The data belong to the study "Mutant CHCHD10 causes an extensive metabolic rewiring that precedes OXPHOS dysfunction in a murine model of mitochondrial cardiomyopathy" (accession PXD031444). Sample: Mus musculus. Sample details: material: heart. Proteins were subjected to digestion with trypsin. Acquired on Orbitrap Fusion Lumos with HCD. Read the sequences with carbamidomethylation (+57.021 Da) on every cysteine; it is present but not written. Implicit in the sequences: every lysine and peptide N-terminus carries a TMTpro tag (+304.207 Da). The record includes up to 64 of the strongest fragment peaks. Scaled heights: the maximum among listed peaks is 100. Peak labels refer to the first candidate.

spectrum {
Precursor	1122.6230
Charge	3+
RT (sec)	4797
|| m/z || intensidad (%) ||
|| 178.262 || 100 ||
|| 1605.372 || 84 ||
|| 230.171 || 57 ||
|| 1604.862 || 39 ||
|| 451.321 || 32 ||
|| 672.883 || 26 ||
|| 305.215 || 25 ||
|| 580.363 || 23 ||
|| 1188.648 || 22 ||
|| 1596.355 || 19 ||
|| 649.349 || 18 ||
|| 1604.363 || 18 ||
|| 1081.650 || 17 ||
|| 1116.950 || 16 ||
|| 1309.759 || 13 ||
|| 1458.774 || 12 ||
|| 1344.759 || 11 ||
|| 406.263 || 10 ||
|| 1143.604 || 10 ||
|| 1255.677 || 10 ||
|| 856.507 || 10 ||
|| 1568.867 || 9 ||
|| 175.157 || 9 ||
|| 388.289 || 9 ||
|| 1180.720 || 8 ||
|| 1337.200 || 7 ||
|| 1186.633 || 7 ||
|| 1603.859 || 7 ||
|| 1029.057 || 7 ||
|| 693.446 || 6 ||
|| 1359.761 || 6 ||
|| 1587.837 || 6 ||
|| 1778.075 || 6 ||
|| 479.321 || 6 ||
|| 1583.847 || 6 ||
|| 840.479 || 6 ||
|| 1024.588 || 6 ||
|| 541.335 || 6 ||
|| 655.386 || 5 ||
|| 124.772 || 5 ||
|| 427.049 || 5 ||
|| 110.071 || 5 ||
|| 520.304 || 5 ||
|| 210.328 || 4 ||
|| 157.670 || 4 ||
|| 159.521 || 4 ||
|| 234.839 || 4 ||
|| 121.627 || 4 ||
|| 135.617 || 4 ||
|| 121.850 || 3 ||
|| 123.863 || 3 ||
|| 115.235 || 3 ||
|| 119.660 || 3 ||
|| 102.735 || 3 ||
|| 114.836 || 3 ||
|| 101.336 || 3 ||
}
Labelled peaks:
- intact tag, 305.215
- b1, 406.263
- y1, 451.321
- b2, 520.304
- b4^2, 541.335
- y2, 580.363
- b3, 649.349
- b6^2, 655.386
- y8^2, 672.883
- y3, 693.446
- b9^2, 840.479
- y4, 856.507
- y14^2, 1029.057
- b4, 1081.650
- precursor-17^3, 1116.950
- b5, 1180.720
- y7, 1188.648
- b16^2, 1255.677
- b6, 1309.759
- b17^2, 1337.200
- y8, 1344.759
Best match: TNEKVELQELNDRFANYIEK, 99%
Elemental formula: C131[13C]21H244N32[15N]6O46
Theoretical neutral mass: 3364.8449 Da
Error: +0.7 ppm
Explained intensity: 37%
Bond coverage: 13 of 19
Protein: Desmin (Des, P31001)
Location: 105-124
Organism: Mus musculus
Neutral mass: 3364.847 Da